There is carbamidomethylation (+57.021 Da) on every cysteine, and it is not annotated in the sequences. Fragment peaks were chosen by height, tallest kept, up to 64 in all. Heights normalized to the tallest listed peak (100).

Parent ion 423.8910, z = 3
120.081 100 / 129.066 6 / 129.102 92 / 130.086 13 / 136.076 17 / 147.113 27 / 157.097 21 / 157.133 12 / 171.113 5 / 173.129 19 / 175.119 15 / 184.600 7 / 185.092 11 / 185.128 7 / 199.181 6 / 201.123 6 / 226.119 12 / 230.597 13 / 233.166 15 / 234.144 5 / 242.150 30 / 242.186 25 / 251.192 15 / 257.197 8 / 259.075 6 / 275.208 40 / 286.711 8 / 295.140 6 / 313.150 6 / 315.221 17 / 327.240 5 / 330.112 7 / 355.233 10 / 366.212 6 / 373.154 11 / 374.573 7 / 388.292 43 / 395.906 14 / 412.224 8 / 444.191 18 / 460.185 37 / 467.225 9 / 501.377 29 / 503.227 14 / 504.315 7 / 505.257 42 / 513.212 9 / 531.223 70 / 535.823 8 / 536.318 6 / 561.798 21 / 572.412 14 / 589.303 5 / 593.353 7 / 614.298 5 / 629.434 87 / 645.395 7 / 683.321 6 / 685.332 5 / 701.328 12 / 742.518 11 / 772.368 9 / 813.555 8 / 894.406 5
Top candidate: FLADRDYTIR, fairly high
Elemental formula: C57H88N16O17
Calculated monoisotopic mass: 1268.6513 Da
Intensity explained: 20%
Protein: HEAT repeat-containing protein (Ferpe_1712, H9UE25)
Residues: 1426-1435
Species: Fervidobacterium pennivorans
Precursor neutral mass: 1268.651 Da
Peak identities: imm F = 120.081, imm Y = 136.076, y1 = 175.119, a2 = 233.166, y6^2 = 412.224, y8^2 = 505.257, y9^2 = 561.798, b6-NH3 = 701.328

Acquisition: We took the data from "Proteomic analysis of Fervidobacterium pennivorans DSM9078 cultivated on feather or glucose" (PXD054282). Source organism: Fervidobacterium pennivorans DSM 9078. Sample details: strain: DSM 9078; genome: CP003260. The proteins underwent trypsin digestion. Tandem mass spectra were obtained on Orbitrap Exploris 480.